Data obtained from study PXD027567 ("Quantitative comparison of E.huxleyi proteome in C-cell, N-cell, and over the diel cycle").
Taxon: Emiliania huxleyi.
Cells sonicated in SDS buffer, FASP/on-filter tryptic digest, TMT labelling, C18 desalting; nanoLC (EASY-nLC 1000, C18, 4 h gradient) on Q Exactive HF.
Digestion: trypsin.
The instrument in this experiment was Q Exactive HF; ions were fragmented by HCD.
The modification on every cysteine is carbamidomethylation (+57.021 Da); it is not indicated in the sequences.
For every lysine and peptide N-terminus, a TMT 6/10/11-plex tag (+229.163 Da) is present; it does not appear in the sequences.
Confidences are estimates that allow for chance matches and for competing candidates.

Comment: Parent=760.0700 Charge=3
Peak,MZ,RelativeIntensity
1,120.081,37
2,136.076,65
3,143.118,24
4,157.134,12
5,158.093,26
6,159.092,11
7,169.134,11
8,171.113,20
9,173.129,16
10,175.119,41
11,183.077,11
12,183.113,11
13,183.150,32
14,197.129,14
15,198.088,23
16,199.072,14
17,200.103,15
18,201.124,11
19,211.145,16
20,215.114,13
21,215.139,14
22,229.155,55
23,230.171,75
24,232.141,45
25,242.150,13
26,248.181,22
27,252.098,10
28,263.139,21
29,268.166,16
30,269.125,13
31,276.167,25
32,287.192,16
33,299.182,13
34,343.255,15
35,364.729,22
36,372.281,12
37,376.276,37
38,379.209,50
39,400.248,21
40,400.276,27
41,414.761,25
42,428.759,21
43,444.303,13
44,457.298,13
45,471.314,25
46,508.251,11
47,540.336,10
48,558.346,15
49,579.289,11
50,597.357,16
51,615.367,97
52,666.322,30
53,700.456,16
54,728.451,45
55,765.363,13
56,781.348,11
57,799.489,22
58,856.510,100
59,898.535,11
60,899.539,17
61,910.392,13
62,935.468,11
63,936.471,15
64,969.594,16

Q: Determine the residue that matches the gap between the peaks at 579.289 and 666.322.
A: The residue matching the gap of 87.033 is serine (S), residue mass 87.032.

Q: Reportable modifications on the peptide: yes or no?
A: Modifications to report: none.

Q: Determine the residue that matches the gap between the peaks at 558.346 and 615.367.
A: The distance between the peaks is 57.021, which fits the residue mass of glycine (G), 57.021.

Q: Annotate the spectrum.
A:
| m/z | ion |
|---|---|
| 175.119 | y1 +R |
| 232.141 | y2 +G |
| 379.209 | y3 +F |
| 508.251 | y4 +E |
| 579.289 | y5 +A |
| 666.322 | y6 +S |
| 781.348 | y7 +D |
| 910.392 | y8 +E |
| 287.192 | b1 +G |
| 400.276 | b2 +L |
| 471.314 | b3 +A |
| 558.346 | b4 +S |
| 615.367 | b5 +G |
| 728.451 | b6 +L |
| 799.489 | b7 +A |
| 856.510 | b8 +G |
| 969.594 | b9 +L |
| 158.093 | y1-NH3 |
| 215.114 | y2-NH3 |
| 540.336 | b4-H2O |
| 597.357 | b5-H2O |
| 372.281 | a2 |
| 700.456 | a6 |
| 143.118 | int. GL-CO |
| 171.113 | int. GL |
| 173.129 | int. SL-CO |
| 183.113 | int. SL-H2O |
| 200.103 | int. AQ |
| 201.124 | int. SL |
| 242.150 | int. GLA |
| 120.081 | imm. F |
| 230.171 | intact tag |

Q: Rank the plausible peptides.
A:
* GLASGLAGLAQSLEDSAEFGR (99%)